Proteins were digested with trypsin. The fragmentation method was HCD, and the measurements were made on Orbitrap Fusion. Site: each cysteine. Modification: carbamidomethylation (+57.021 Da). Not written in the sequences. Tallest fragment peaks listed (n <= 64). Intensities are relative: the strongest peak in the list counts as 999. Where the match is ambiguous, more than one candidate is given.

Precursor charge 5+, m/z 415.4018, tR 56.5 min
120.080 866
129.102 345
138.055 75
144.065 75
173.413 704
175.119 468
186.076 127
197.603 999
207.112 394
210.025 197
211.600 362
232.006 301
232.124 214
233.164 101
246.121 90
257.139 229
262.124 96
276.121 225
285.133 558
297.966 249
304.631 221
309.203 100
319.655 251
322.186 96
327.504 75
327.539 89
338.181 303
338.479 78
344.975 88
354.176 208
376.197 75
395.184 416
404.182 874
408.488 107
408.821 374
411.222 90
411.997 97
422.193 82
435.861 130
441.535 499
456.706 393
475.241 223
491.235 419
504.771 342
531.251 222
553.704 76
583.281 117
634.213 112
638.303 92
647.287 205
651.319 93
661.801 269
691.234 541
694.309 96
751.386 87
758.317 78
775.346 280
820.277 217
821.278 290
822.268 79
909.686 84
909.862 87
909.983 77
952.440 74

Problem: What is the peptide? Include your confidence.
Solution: PQQHFLPNQAHQGDHYR
Estimated confidence: near certain

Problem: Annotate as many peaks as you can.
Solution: 120.080 (imm F); 175.119 (y1); 246.121 (b4^2); 319.655 (b5^2); 338.181 (y2); 354.176 (b3); 376.197 (b6^2); 411.997 (p-NH3^5); 441.535 (y11^3); 456.706 (y7^2); 475.241 (y3); 491.235 (b4); 638.303 (b5); 647.287 (y5); 661.801 (y11^2); 751.386 (b6); 758.317 (y6-NH3); 775.346 (y6)

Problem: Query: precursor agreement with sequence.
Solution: Using the theoretical m/z of 415.4018, one obtains an error of +0.1 ppm.